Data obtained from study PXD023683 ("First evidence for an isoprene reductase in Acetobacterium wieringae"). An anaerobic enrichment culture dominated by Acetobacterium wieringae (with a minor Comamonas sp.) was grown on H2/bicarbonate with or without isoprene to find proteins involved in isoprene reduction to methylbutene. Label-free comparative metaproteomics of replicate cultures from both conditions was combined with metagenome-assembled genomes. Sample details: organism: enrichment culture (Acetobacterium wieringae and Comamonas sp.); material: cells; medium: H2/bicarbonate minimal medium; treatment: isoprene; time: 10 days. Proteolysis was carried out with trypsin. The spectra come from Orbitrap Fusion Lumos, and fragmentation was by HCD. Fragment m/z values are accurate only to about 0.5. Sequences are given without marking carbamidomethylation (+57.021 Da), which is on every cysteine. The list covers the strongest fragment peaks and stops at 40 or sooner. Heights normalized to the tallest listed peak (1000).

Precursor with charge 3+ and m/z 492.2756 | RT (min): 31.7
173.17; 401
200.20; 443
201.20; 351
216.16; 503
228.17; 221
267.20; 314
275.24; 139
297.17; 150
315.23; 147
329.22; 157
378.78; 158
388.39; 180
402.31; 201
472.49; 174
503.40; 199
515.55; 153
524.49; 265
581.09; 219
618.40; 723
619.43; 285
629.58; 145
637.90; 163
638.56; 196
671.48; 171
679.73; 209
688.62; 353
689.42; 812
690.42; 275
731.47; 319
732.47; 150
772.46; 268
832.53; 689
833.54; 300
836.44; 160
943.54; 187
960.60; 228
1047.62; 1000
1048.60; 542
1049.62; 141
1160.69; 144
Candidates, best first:
- VTNLSQTIDDLKK [0.99]
Formula: C63H111N17O23 | Calculated mass: 1473.8039 Da | Precursor error: +0.7 ppm | Backbone bonds with an ion: 11 of 12 | Order not fixed by the main ion series: none
Fragment ions: a2 173.17, y2 275.24, b3-18 297.17, b3 315.23, y3 388.39, y4 503.40, y9^2+ 524.49, y10^2+ 581.09, y5 618.40, y5 isotope 619.43, y11^2+ 637.90, y12^2+ 688.62, y6 731.47, y6 isotope 732.47, y7 832.53, y7 isotope 833.54, y8-17 943.54, y8 960.60, y9 1047.62, y9 isotope 1048.60, y10 1160.69